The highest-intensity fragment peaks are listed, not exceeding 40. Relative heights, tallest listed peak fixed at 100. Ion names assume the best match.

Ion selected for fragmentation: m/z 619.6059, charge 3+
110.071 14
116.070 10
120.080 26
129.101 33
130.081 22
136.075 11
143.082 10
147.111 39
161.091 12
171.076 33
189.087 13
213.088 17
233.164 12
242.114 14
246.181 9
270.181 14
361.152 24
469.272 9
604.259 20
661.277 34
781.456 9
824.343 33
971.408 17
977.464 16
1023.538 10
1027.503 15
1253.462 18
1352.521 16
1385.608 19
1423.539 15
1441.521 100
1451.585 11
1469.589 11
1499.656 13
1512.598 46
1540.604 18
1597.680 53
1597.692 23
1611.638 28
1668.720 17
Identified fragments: 147.111 (y1 +K), 246.181 (y2 +V), 1597.680 (y15), 1668.720 (y16 +A), 189.087 (b2 +ST), 1441.521 (b14), 1540.604 (b15 +V), 1611.638 (b16 +A), 129.101 (y1-H2O), 171.076 (b2-H2O), 242.114 (b3-H2O), 161.091 (a2), 1512.598 (a15), 143.082 (int(AA)), 270.181 (int(VAV))
Candidates, best first:
* STAPDMQPVAAAC[Methylthio]NVAVK plus a calcium ion in place of two protons (+37.947 Da), site not determined | 30%
* another sequence or form | 70%
Measured neutral mass: 1855.796 Da

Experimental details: Derived from Acipenser baerii. Digest: trypsin. MS used: Orbitrap Exploris 480.